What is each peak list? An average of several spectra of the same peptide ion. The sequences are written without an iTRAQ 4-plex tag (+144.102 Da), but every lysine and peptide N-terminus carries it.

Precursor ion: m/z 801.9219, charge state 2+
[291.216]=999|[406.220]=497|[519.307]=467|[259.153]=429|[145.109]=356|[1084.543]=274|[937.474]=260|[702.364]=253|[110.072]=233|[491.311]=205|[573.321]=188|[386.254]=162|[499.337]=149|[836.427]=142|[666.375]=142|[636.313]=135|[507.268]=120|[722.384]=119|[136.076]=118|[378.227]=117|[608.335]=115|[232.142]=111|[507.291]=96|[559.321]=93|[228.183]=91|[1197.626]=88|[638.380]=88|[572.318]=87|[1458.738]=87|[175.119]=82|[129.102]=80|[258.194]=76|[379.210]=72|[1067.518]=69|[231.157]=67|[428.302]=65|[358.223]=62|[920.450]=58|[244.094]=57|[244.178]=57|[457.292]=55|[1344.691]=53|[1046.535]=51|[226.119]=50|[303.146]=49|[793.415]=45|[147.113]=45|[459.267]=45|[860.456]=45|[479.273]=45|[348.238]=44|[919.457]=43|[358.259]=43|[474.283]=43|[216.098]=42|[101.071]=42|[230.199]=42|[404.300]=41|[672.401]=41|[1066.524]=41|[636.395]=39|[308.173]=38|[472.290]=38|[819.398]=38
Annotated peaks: {"145.109": "intact tag", "216.098": "internal TN", "231.157": "a(1)", "259.153": "b(1)", "291.216": "y(1)", "378.227": "a(2)", "406.220": "b(2)", "491.311": "a(3)", "507.291": "y(3)", "519.307": "b(3)", "608.335": "y(4)", "638.380": "a(4)", "666.375": "b(4)", "722.384": "y(5)", "793.415": "parent-NH3(2+)", "819.398": "y(6)-NH3", "836.427": "y(6)", "919.457": "y(7)-H2O", "920.450": "y(7)-NH3", "937.474": "y(7)", "1066.524": "y(8)-H2O", "1067.518": "y(8)-NH3", "1084.543": "y(8)", "1344.691": "y(10)"}
Call: NFLFTNNTTDK (0.99)
Modifications: only the fixed ones
Molecular formula: C66[13C]6H111N17[15N]2O22
Order taken from the database: T9-D10

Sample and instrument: Sample: Plasmodium falciparum. The fragments were produced by HCD.